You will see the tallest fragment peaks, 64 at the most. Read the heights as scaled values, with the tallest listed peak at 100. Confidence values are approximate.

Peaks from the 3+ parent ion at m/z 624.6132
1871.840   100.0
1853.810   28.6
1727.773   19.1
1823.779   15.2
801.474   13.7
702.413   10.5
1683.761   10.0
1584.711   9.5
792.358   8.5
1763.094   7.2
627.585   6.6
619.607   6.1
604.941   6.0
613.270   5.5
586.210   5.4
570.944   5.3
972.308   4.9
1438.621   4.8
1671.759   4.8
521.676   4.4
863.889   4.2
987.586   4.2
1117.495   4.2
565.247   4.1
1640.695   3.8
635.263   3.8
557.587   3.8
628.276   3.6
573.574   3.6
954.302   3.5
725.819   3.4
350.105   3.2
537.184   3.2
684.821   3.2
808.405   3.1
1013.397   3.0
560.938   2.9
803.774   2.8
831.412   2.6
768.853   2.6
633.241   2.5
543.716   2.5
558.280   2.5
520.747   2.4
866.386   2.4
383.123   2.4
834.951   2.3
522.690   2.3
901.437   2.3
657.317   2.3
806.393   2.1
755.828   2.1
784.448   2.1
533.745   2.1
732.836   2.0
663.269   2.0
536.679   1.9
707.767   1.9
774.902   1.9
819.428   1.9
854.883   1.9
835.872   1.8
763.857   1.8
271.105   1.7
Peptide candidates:
1. GSGSGGTGVGDSVVNQLLSK with an iron(III) ion in place of three protons (+52.911 Da) (unlocalised) - 0.40
Ion assignments: b4-H2O 271.105 | y17+++ 557.587 | y13++ 684.821 | y6 702.413 | y15++ 763.857 | y7-NH3 784.448 | y16++ 792.358 | y7 801.474 | y17++ 835.872 | y9 987.586 | y18 1727.773

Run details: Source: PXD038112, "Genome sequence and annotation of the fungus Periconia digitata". Derived from Periconia digitata. Conditions of this sample: strain: Y3 (CNCM I-4278); material: mycelium. Digestion was done with trypsin. Data acquired on timsTOF Pro.